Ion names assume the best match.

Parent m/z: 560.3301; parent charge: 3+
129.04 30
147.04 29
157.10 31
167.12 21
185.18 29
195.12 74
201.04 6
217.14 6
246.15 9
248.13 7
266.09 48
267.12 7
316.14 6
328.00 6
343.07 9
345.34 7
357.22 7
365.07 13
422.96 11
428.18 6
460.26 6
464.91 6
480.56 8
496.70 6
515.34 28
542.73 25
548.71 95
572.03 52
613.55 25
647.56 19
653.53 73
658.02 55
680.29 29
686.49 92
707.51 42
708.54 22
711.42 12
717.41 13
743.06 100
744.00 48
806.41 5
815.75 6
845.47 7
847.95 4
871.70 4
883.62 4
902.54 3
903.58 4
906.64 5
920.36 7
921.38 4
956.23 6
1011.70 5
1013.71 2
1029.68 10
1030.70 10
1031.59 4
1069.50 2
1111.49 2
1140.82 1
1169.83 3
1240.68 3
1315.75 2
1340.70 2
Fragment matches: 147.04 = y1 +K | 246.15 = y2 +V | 345.34 = y3 +V | 1029.68 = y9 | 515.34 = y9++ | 572.03 = y10++ +I | 658.02 = y12++ +GD | 707.51 = y13++ +V | 743.06 = y14++ +A | 195.12 = b2 +GH | 266.09 = b3 +A | 365.07 = b4 +V | 903.58 = b10 | 717.41 = b14++ | 129.04 = y1-H2O | 1240.68 = y11-NH3 | 248.13 = b3-H2O | 167.12 = a2
Best candidate: GHAVGDIPGVRFKVVK
P(correct): 99%
Molecular formula: C77H127N23O19; Calculated mass: 1677.9679 Da; Error: +0.4 ppm; Explained intensity: 45%; Cleavages seen: 9 of 15; From protein: Small ribosomal subunit protein uS12 (Rps23, P62267)

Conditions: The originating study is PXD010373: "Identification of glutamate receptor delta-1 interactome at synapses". The specimen is from Mus musculus. Cleaved with trypsin. The spectra come from Orbitrap Fusion Lumos, and fragmentation was by HCD. Fragment tolerance: 0.5 m/z.